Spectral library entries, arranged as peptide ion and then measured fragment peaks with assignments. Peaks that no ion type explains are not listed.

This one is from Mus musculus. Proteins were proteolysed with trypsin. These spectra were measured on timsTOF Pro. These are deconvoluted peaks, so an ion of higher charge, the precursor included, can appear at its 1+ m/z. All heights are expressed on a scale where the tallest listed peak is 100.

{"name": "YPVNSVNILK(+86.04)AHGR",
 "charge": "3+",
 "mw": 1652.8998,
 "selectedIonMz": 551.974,
 "productMz": [261.123, 369.201, 440.236, 654.366, 660.332, 767.451, 774.378, 887.465, 994.580, 1000.545, 1294.728, 1393.792, 1490.847, 1653.910],
 "rel": [1, 1, 3, 7, 1, 4, 4, 3, 2, 2, 9, 11, 17, 100],
 "assignment": ["b2", "y3", "y4", "y5", "b6", "y6", "b7", "b8", "y8", "b9", "y11", "y12", "y13", "parent"]}
Probability correct: 0.90